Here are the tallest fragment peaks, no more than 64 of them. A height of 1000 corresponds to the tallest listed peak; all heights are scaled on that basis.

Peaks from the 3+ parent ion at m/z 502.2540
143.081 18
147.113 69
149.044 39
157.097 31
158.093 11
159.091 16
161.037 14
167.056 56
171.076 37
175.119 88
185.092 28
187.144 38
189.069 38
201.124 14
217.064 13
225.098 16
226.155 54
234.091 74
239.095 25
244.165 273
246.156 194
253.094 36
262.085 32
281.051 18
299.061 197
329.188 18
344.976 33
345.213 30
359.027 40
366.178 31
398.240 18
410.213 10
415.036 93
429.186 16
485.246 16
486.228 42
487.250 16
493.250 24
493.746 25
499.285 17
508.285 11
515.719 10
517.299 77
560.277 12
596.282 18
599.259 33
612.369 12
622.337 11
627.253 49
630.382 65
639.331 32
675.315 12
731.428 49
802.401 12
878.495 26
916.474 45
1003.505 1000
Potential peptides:
#1 C(cam)TIDHFTLTATPK - 99%
Precursor error: +0.7 ppm
Intensity explained: 28%
Bonds covered: 9 of 12
From protein: Acetyl-CoA carboxylase (pod-2, H2L0M0)
Position in protein: 1124-1136
Protein's organism: Caenorhabditis elegans
Stretches of unproven order: C1-T2, I3-D4, T9-A10
Assigned peaks:
244.17 y2
517.30 y5
234.09 a2
147.11 y1
630.38 y6
226.16 y2-18
731.43 y7
627.25 b5
599.26 a5
262.09 b2
366.18 internal IDH
345.21 y3
878.50 y8
398.24 y4-18
499.29 y5-18
429.19 b7-18^2+
612.37 y6-18
508.29 y9^2+
622.34 y11^2+

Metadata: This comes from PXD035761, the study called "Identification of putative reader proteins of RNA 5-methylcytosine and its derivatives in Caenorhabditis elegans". Sampled organism(s): Caenorhabditis elegans. Recorded for this sample: material: whole worm lysate, RNA bait pulldown; time: gravid adult; medium: NGM plates with E. coli HB101. Peptides were produced with trypsin as the protease. Source instrument: Q Exactive. Processing: isotope clusters collapsed and converted to charge 1; other peaks left as measured.